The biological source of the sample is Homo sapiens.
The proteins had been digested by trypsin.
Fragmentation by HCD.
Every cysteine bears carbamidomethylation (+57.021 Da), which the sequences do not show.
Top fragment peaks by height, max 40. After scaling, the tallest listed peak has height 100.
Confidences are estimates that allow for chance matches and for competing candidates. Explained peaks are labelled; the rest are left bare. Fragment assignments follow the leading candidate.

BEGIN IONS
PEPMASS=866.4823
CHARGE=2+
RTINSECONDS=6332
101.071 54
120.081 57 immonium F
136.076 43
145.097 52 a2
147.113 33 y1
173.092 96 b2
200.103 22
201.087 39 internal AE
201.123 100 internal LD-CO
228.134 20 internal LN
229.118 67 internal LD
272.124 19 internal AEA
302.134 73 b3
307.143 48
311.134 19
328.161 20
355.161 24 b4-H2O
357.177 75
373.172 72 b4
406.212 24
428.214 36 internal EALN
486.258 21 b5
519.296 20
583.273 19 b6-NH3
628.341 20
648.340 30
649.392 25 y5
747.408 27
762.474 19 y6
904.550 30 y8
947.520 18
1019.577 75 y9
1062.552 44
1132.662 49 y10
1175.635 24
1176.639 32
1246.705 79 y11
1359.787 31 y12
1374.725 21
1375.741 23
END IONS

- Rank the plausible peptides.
  TAEALNLDAALFELIK
ID confidence: secure
Alternatives: -